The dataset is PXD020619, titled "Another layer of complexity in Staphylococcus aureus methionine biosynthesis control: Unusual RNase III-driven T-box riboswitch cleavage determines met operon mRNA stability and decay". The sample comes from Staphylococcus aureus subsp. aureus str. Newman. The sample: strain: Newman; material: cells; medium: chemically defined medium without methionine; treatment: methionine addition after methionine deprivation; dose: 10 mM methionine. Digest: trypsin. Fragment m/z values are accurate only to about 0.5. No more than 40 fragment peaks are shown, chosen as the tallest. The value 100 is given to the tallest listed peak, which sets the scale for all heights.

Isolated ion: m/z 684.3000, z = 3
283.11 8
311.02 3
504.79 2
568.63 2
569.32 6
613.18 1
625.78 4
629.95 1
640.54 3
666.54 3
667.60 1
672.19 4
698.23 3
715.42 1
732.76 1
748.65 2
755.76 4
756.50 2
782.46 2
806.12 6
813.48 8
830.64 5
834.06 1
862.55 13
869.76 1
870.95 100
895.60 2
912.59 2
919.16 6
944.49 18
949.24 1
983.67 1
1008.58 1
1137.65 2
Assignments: y11++ at 698.23 | y12++ at 755.76 | y13++ at 813.48 | y14++ at 870.95 | y15++ at 944.49 | b2 at 311.02 | a2 at 283.11
Peptide matches:
1. YFDDDDMWNK(+8.01)AENMLK(+8.01), probability 0.90
Mods: a heavy SILAC label on K10 and a heavy SILAC label on K16
Molecular formula: C77[13C]12H127N17[15N]4O30S2
Calculated mass: 2049.8783 Da
Intensity explained: 65%
Backbone bonds with an ion: 5 of 15
Taxon: Staphylococcus aureus